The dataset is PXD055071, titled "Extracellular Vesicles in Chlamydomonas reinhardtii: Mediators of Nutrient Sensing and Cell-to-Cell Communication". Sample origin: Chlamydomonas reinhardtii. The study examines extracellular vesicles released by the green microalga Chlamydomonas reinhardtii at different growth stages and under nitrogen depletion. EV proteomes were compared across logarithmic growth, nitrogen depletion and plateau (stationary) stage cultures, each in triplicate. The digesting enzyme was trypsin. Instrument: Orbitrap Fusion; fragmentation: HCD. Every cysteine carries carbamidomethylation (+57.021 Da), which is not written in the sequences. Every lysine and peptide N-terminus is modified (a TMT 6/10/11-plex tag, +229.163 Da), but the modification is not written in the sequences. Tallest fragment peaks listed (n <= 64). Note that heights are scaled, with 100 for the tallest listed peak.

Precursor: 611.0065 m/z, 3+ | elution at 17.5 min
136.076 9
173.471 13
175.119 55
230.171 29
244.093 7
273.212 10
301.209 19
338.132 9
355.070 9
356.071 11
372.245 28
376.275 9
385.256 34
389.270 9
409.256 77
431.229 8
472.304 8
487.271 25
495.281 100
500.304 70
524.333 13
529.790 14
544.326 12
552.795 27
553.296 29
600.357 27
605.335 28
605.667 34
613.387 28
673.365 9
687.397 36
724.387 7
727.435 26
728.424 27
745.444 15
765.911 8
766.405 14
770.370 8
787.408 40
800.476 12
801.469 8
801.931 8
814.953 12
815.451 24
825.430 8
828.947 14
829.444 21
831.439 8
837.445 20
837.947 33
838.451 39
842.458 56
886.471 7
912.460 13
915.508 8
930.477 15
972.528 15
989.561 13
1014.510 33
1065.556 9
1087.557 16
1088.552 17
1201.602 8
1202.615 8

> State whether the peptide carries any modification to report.
Yes, list deamidation on N6.

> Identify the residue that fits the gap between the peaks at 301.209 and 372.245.
It works out to 71.036, which fits alanine (A) (residue mass 71.037).

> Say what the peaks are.
- 175.119: y1 +R
- 385.256: y3 +PL
- 409.256: y6 2+ +IYR
- 989.561: y8 +GD
- 495.281: y8 2+
- 552.795: y9 2+ +N[+0.9840]
- 765.911: y13 2+
- 301.209: b1 +A
- 372.245: b2 +A
- 500.304: b3 +Q
- 613.387: b4 +L
- 727.435: b5 +N
- 842.458: b6 +N[+0.9840]
- 1014.510: b8 +GD
- 828.947: b13 2+
- 524.333: y4-NH3
- 687.397: y5-NH3
- 800.476: y6-NH3
- 915.508: y7-NH3
- 972.528: y8-NH3
- 1087.557: y9-NH3
- 1201.602: y10-NH3
- 825.430: b6-NH3
- 273.212: a1
- 472.304: a3
- 605.335: p-NH3 3+
- 136.076: Imm-Y
- 230.171: whole tag
- 553.296: y9 2+ isotope
- 605.667: p-NH3 3+ isotope
- 829.444: b13 2+ isotope
- 1088.552: y9-NH3 isotope
- 1202.615: y10-NH3 isotope

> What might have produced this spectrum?
AAQLNN[+0.9840]GDIYRPLR (99%)

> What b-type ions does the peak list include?
b1, b2, b3, b4, b5, b6, b8 and b13.

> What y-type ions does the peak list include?
y1, y3, y6, y8, y9 and y13.

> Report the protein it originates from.
C2 domain-containing protein (CHLRE_03g170200v5, A0A2K3DX09), residues 249 to 262.

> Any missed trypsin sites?
Missed sites: 0.